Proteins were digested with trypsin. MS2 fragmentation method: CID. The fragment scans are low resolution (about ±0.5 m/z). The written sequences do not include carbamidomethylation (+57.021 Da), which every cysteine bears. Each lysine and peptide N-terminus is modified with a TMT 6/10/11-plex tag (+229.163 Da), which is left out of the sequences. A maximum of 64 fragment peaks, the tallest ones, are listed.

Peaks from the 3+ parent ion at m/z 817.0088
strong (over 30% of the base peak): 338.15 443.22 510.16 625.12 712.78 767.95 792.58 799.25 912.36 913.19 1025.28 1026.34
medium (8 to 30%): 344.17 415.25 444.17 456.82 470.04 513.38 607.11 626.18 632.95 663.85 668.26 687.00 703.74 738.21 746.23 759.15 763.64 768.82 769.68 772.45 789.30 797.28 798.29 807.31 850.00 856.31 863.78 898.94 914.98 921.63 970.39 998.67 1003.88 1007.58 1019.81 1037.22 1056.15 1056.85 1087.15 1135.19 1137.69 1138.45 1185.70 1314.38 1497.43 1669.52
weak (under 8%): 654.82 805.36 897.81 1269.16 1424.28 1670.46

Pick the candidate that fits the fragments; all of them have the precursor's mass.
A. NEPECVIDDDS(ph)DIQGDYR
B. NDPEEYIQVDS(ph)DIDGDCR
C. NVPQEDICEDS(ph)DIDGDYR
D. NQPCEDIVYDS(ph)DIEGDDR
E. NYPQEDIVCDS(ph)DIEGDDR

Answer: C
Counting the matched b and y ions gives 4 for A, 2 for B, 18 for C, 3 for D and 1 for E.

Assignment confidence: very strong, 99%
Fragment annotation: 625.12 -> y5, 443.22 -> b2, 912.36 -> b6, 712.78 -> y11++, 338.15 -> y2, 510.16 -> y4, 913.19 -> b6 isotope, 799.25 -> b11++, 797.28 -> b5, 1056.85 -> b16++, 513.38 -> b7++, 1007.58 -> b16-H3PO4++, 626.18 -> y5 isotope, 668.26 -> b4, 1003.88 -> y16++, 970.39 -> b14++, 738.21 -> y6, 456.82 -> b6++, 607.11 -> y5-H2O, 344.17 -> b1, 663.85 -> y11-H3PO4++, 856.31 -> b12++, 798.29 -> b5 isotope, 863.78 -> b13-H3PO4++, 1135.19 -> y9, 807.31 -> b12-H3PO4++, 703.74 -> y11-H2O++, 921.63 -> b14-H3PO4++, 1314.38 -> b9, 632.95 -> y10++, 998.67 -> b15++, 769.68 -> y12++, 415.25 -> a2, 444.17 -> b2 isotope, 1424.28 -> y11